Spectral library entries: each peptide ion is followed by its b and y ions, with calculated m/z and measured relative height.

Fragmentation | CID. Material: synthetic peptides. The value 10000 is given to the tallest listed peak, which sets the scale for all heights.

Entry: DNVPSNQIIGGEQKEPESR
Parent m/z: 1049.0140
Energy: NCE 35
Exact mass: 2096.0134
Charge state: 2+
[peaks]
> 884.945 10000 y16++
> 991.500 5898 y18++
> 1116.528 4500 y10
> 488.246 2800 y4
> 1229.612 2700 y11
> 1609.782 1400 b15
> 1342.696 1100 y12
> 617.289 1000 y5
> 873.442 1000 y7
> 934.479 1000 y17++
> 1768.882 900 y16
> 1059.506 700 y9
> 745.384 500 y6
> 981.500 500 b9
> 868.416 400 b8
> 792.902 300 y14++
> 1002.485 300 y8
> 1470.755 300 y13
> 1835.877 300 b17
> 755.332 200 b7
> 1224.585 200 b12
> 1671.830 200 y15
> 836.418 100 y15++
> 1352.644 100 b13
> 1480.739 100 b14

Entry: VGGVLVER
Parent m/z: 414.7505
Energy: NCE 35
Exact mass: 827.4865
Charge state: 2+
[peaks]
> 516.314 10000 y4
> 403.230 3899 y3
> 313.187 3601 b4
> 672.404 3000 y6
> 729.425 2400 y7
> 214.119 1300 b3
> 304.162 1300 y2
> 426.271 1200 b5
> 157.097 1100 b2
> 525.340 800 b6
> 175.119 500 y1
> 615.382 500 y5
> 336.706 300 y6++
> 654.382 300 b7
> 365.216 100 y7++

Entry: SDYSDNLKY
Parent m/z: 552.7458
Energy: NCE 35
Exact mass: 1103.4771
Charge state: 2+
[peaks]
> 902.425 10000 y7
> 923.411 8301 b8
> 739.362 8198 y6
> 795.316 6499 b7
> 451.716 6299 y7++
> 310.176 4900 y2
> 182.081 4600 y1
> 652.330 2900 y5
> 203.066 2800 b2
> 366.130 2000 b3
> 462.209 1500 b8++
> 453.162 1300 b4
> 537.303 1200 y4
> 423.260 1100 y3
> 682.231 600 b6
> 568.189 500 b5
> 509.230 200 y8++
> 1017.452 200 y8
> 370.185 100 y6++

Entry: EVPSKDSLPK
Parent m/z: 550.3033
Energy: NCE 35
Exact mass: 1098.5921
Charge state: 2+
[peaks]
> 436.248 10000 y8++
> 541.298 9399 b5
> 871.488 1801 y8
> 485.782 1400 y9++
> 444.282 500 y4
> 244.166 400 y2
> 229.118 300 b2
> 656.325 300 b6
> 856.441 200 b8
> 559.309 100 y5
> 687.404 100 y6
> 774.436 100 y7

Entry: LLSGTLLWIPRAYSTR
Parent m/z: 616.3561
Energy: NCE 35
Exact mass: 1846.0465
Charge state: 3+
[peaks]
> 810.946 10000 y14++
> 631.854 1100 y10++
> 688.396 800 y11++
> 767.430 800 y13++
> 227.175 700 b2
> 425.730 700 y7++
> 482.272 700 y8++
> 575.312 600 y9++
> 867.489 500 y15++
> 738.920 400 y12++
> 585.361 300 b6
> 698.445 200 b7
> 884.524 200 b8
> 472.277 100 b5
> 526.262 100 y4

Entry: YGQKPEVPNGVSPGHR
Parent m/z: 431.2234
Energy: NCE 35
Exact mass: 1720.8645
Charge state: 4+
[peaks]
> 412.212 10000 y8++
> 307.495 9902 y9+++
> 535.767 9502 b10++
> 460.738 8901 y9++
> 466.252 8501 y4
> 553.284 6899 y5
> 233.630 6401 y4++
> 277.146 6099 y5++
> 520.274 5098 y15+++
> 401.708 3301 b7++
> 802.409 3101 b7
> 585.301 2600 b11++
> 369.199 1700 y3
> 628.817 1600 b12++
> 501.267 1300 y14+++
> 458.581 800 y13+++
> 326.680 700 y6++
> 221.092 600 b2
> 415.883 600 y12+++
> 703.341 600 b6
> 349.151 500 b3
> 355.191 500 y7++
> 510.273 500 y10++
> 175.119 400 y1
> 312.178 400 y2
> 340.518 400 y10+++
> 450.235 400 b8++
> 507.256 400 b9++
> 623.320 400 y12++
> 352.174 300 b6++
> 477.246 300 b4
> 574.794 300 y11++
> 687.368 300 y13++
> 185.103 200 y3++
> 709.374 200 y7
> 156.593 100 y2++
> 516.592 100 b15+++
> 652.353 100 y6
> 1070.526 100 b10

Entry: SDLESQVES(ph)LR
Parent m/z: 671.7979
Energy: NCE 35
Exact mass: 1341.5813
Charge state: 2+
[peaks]
> 898.403 10000 y7
> 455.201 5498 y3
> 570.768 5000 y9++
> 445.193 4399 b4
> 584.244 4399 y4
> 683.312 4199 y5
> 759.352 3799 b7
> 888.395 3101 b8
> 660.284 2800 b6
> 288.203 2500 y2
> 628.282 2100 y10++
> 316.150 2000 b3
> 1027.446 1899 y8
> 532.225 1600 b5
> 514.226 1500 y8++
> 811.371 900 y6
> 1168.477 800 b10
> 342.160 400 y5++
> 449.705 300 y7++
> 1055.393 200 b9
> 1140.530 200 y9
> 203.066 100 b2

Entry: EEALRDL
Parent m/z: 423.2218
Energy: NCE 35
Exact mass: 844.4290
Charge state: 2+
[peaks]
> 403.230 10000 y3
> 516.314 1940 y4
> 587.351 1940 y5
> 247.129 1642 y2
> 294.179 1493 y5++
> 132.102 448 y1
> 259.092 448 b2
> 357.674 149 b6++

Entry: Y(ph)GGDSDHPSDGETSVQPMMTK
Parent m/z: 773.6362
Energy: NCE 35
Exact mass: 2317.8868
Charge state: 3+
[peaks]
> 607.294 10000 y5
> 1038.436 8301 y20++
> 981.414 8198 y18++
> 735.353 7598 y6
> 856.807 5200 b16++
> 699.728 3000 b13++
> 743.244 2100 b14++
> 921.453 2100 y8
> 834.421 2000 y7
> 379.201 1801 y3
> 649.204 1600 b12++
> 358.080 1400 b3
> 923.901 1400 y17++
> 511.754 1300 y9++
> 792.778 1300 b15++
> 812.225 1200 b7
> 1022.501 1200 y9
> 1297.401 1200 b12
> 662.300 1100 y12++
> 970.854 1100 b18++
> 473.107 1000 b4
> 675.166 900 b6
> 705.816 900 y13++
> 556.172 800 b10++
> 1036.374 800 b19++
> 1111.336 800 b10
> 1009.925 700 y19++
> 417.714 600 y7++
> 604.786 600 y11++
> 880.385 600 y16++
> 510.241 500 y4
> 584.683 500 b11++
> 754.342 500 y14++
> 461.230 400 y8++
> 560.139 400 b5
> 905.334 400 b17++
> 1168.358 400 b11
> 248.160 300 y2
> 301.058 300 b2
> 576.275 300 y10++
> 996.310 300 b9
> 1086.898 300 b20++
> 1398.448 300 b13
> 368.180 200 y6++
> 406.616 200 b7++
> 455.142 200 b8++
> 498.658 200 b9++
> 909.277 200 b8
> 1485.480 200 b14
> 1208.565 100 y11